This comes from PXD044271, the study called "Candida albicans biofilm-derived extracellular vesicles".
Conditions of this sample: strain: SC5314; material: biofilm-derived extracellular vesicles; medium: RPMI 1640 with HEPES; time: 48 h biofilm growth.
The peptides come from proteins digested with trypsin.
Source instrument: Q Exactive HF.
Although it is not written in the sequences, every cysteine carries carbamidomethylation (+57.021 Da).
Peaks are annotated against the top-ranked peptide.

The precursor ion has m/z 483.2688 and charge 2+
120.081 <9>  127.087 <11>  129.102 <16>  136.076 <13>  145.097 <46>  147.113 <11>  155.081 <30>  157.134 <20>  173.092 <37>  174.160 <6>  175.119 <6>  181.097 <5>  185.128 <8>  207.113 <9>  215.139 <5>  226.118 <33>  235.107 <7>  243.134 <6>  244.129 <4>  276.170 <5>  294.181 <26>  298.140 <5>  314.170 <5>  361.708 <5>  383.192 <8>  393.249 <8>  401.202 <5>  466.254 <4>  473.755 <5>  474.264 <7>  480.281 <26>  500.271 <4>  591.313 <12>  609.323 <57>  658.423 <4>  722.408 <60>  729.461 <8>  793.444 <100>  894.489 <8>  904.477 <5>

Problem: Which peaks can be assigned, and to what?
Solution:
120.081 Imm-F
129.102 y1-H2O
145.097 a2
147.113 y1
155.081 b2-H2O
157.134 internal-AI-CO
173.092 b2
185.128 internal-AI
215.139 internal-IE-CO
226.118 b3-H2O
243.134 internal-IE
244.129 b3
276.170 y2-H2O
294.181 y2
314.170 internal-AIE
361.708 y6++
393.249 y3
401.202 internal-AIES
474.264 precursor-H2O++
480.281 y4
591.313 y5-H2O
609.323 y5
722.408 y6
793.444 y7
894.489 y8

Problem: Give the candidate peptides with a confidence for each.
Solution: ATAIESVFK (confidence 99%)

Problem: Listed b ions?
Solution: b2 and b3.

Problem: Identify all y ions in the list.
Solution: y1, y2, y3, y4, y5, y6, y7 and y8.

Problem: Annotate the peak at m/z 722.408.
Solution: m/z 722.408 is y6: the last 6 residues (IESVFK), charge 1+.